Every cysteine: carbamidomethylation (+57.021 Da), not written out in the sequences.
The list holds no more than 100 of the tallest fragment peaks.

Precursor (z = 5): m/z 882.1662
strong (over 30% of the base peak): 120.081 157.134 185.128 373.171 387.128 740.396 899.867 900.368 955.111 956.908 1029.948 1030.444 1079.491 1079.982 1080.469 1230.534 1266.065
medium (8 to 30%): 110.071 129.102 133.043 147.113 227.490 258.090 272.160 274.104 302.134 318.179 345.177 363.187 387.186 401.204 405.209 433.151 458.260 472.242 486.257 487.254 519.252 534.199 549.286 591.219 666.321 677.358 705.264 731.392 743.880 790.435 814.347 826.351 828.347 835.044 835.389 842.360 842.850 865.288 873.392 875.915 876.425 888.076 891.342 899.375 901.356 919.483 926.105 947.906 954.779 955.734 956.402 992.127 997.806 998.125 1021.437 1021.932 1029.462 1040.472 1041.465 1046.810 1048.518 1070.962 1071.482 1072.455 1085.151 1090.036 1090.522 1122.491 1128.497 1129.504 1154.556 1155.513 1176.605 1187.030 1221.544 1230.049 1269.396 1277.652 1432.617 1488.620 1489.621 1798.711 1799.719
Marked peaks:
immonium H: 110.071
immonium F: 120.081
y1-H2O: 129.102
a1: 133.043
y1: 147.113
b2: 258.090
int(SDA): 274.104
y3-H2O: 345.177
y3: 363.187
b3: 387.128
int(KEE): 387.186
int(DAIT): 401.204
b4: 534.199
y5: 549.286
b5: 591.219
y6: 677.358
b6: 705.264
y13++: 731.392
y7: 790.435
b7: 865.288
y24+++: 888.076
y8: 919.483
y26+++: 954.779
y26+++ 13C: 955.111
y27+++: 997.806
y28+++: 1046.810
y9: 1048.518
y29+++: 1085.151
y20++: 1090.036
y21++: 1154.556
y10: 1176.605
b10: 1269.396
y11: 1277.652
Candidate peptides:
* CPEFGNCCEDFESLCGHEGFSHSSDAITKEELQSVSEK (prob. 0.99)
Monoisotopic mass: 4405.8144 Da
Backbone bonds with an ion: 23 of 37
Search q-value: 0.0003
Species: Bos taurus

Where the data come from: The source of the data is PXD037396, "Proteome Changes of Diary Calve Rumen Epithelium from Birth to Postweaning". This sample is of Bos taurus origin. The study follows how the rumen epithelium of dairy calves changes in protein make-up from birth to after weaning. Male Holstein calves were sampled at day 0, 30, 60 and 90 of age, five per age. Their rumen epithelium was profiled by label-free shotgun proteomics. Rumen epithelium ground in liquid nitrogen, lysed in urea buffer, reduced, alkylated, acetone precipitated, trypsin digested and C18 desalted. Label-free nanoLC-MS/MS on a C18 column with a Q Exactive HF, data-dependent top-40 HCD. Experimental condition: strain: Holstein; material: rumen epithelium. Protease for the digest: trypsin. MS2 spectra: HCD, acquired on Q Exactive HF.